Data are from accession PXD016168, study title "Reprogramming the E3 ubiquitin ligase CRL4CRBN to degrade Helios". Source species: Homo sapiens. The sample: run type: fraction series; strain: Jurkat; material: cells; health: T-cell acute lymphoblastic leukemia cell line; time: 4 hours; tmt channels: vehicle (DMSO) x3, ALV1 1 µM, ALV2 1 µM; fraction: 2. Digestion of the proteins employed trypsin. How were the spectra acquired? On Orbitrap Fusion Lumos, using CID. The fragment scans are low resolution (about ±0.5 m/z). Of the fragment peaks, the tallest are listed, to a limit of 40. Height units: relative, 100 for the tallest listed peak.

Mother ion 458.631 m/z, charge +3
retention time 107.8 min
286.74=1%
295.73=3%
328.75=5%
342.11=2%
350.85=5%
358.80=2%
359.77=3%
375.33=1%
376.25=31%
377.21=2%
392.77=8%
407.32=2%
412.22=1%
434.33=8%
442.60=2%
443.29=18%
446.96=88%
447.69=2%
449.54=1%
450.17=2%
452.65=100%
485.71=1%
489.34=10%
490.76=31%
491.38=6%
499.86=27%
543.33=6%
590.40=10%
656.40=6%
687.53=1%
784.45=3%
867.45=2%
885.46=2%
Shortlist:
- (+229.16)-ELALQTLK(+229.16): 0.99
Modified residues: a TMT 6/10/11-plex tag on the N-terminus and a TMT 6/10/11-plex tag on K8; Calculated mass: 1372.8695 Da; From protein: ATP-dependent RNA helicase DDX54 (DDX54, Q8TDD1); Protein's organism: Homo sapiens
Peak assignments:
286.74=1% unassigned
295.73=3% y3^2
328.75=5% b4^2
342.11=2% unassigned
350.85=5% y4-H2O^2
358.80=2% unassigned
359.77=3% y4^2
375.33=1% unassigned
376.25=31% y1
377.21=2% y1+i
392.77=8% b5^2
407.32=2% y5-H2O^2
412.22=1% unassigned
434.33=8% b6-H2O^2
442.60=2% unassigned
443.29=18% unassigned
446.96=88% unassigned
447.69=2% unassigned
449.54=1% unassigned
450.17=2% unassigned
452.65=100% precursor-H2O^3
485.71=1% unassigned
489.34=10% y2
490.76=31% b7-H2O^2
491.38=6% unassigned
499.86=27% unassigned
543.33=6% b3
590.40=10% y3
656.40=6% b4
687.53=1% unassigned
784.45=3% b5
867.45=2% b6-H2O
885.46=2% b6